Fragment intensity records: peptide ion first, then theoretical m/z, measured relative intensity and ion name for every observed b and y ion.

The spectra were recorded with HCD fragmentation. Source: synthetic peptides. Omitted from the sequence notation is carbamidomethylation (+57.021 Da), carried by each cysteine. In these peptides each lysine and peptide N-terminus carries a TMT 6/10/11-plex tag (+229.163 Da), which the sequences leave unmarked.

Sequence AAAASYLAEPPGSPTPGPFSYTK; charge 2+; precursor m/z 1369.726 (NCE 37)
301.207	30	b1
372.244	47	b2
376.276	32	y1
443.282	75	b3
477.323	32	y2
514.319	77	b4
601.351	98	b5
640.387	20	y3
727.419	25	y4
734.388	2	y12 2+
764.414	95	b6
782.914	6	y13 2+
831.440	45	y14 2+
874.487	2	y5
877.498	100	b7
948.535	87	b8
971.540	25	y6
1028.561	11	y7
1077.578	88	b9
1125.614	100	y8
1174.631	5	b10
1226.662	5	y9
1323.715	26	y10
1410.747	5	y11
1467.768	9	y12
1564.821	10	y13
1661.874	22	y14

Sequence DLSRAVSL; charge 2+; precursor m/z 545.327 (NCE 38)
132.102	33	y1
219.134	97	y2
318.202	3	y3
345.197	70	b1
351.211	100	b4 2+
373.232	10	y7 2+
386.729	37	b5 2+
436.264	57	b6 2+
458.281	43	b2
479.780	77	b7 2+
632.373	33	y6
745.457	100	y7
871.520	3	b6

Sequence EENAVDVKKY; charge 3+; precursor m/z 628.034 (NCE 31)
359.213	5	b1
448.802	2	y3 2+
488.255	12	b2
498.336	100	y4 2+
539.339	7	y2
555.850	12	y5 2+
602.298	7	b3
605.384	2	y6 2+
640.903	7	y7 2+
672.382	9	b8 2+
673.335	12	b4
697.924	12	y8 2+
762.445	16	y9 2+
887.431	72	b6
896.597	2	y3
986.499	2	b7
1110.692	7	y5

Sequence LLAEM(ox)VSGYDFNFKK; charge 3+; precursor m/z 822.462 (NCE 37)
343.254	100	b1
367.270	7	y2 2+
376.276	40	y1
440.805	13	y3 2+
456.338	63	b2
497.826	13	y4 2+
527.375	47	b3
571.360	93	y5 2+
628.874	10	y6 2+
656.418	53	b4
710.405	7	y7 2+
733.534	17	y2
738.916	17	y8 2+
782.432	23	y9 2+
803.453	10	b5
831.966	13	y10 2+
880.602	10	y3
902.522	3	b6
994.645	10	y4
1046.575	3	b8
1141.713	10	y5
1256.740	7	y6
1476.825	7	y8
1563.857	7	y9

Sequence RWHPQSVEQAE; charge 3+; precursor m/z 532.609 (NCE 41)
148.060	85	y1
219.098	29	y2
355.208	30	b3 2+
386.271	11	b1
403.735	16	b4 2+
467.764	80	b5 2+
511.280	100	b6 2+
560.814	52	b7 2+
572.351	6	b2
625.336	95	b8 2+
689.365	28	b9 2+
709.410	42	b3
1249.664	3	b8

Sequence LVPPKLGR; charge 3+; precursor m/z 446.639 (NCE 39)
175.119	31	y1
232.140	4	y2
343.254	54	b1
345.224	5	y3
351.745	1	y4 2+
400.271	7	y5 2+
442.323	67	b2
448.798	100	y6 2+
497.347	38	b5 2+
498.332	26	y7 2+
553.889	7	b6 2+
582.399	13	b7 2+
799.535	6	y5
896.588	19	y6
995.656	2	y7

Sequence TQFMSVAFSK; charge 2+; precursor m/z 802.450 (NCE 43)
331.218	87	b1
376.276	56	y1
459.276	100	b2
463.308	55	y2
606.345	65	b3
610.376	31	y3
681.413	39	y4
737.385	41	b4
780.482	10	y5
824.417	52	b5
867.514	14	y6
923.486	17	b6
994.523	15	b7
998.554	7	y7
1141.591	3	b8
1145.623	3	y8

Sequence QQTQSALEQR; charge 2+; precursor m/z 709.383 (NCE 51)
175.119	100	y1
303.178	65	y2
358.229	80	b1
432.220	6	y3
486.287	61	b2
545.304	6	y4
587.335	33	b3
616.341	5	y5
703.373	5	y6
715.394	29	b4
802.426	23	b5
873.463	9	b6

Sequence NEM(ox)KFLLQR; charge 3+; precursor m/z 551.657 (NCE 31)
175.119	100	y1
344.213	11	b1
473.256	22	b2
489.278	22	b4 2+
517.340	22	y6 2+
562.812	44	b5 2+
590.857	22	y7 2+
619.354	67	b6 2+
675.896	67	b7 2+
676.414	44	y5
739.926	78	b8 2+

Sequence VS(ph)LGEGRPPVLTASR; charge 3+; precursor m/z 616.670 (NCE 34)
175.119	29	y1
262.151	2	y2
329.239	17	b1
333.188	2	y3
372.224	5	y7 2+
420.751	40	y8 2+
434.236	5	y4
496.237	6	b2
498.801	3	y9 2+
504.757	33	b7 2+
527.312	100	y10 2+
547.320	11	y5
553.284	1	b8 2+
591.833	5	y11 2+
609.321	2	b3
620.344	16	y12 2+
646.388	4	y6
651.344	4	b10 2+
666.343	3	b4
676.886	32	y13 2+
707.886	3	b11 2+
743.441	11	y7
758.410	2	b12 2+
795.385	7	b5
837.445	2	b14 2+
840.494	73	y8